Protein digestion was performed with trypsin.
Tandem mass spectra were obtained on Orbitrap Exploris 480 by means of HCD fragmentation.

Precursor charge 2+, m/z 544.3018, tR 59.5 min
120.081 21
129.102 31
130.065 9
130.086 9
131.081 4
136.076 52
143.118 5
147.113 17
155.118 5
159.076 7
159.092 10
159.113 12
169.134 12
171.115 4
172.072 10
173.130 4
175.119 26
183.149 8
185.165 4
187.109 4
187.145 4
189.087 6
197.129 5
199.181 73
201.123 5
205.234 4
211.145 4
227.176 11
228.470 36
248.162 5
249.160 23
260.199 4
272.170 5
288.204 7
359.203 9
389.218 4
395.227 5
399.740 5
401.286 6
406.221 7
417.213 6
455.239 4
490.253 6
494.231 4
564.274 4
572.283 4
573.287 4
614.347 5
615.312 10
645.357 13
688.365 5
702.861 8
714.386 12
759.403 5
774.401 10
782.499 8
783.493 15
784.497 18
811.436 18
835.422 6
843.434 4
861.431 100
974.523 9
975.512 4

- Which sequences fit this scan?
  1. LISEEDLLR [secure]

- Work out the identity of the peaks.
  175.119 = y1+, 288.204 = y2+, 401.286 = y3+, 645.357 = y5+, 774.401 = y6+, 861.431 = y7+, 974.523 = y8+, 227.176 = b2+, 199.181 = a2+

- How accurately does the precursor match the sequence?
  Calculated m/z: 544.3033; error: -2.8 ppm.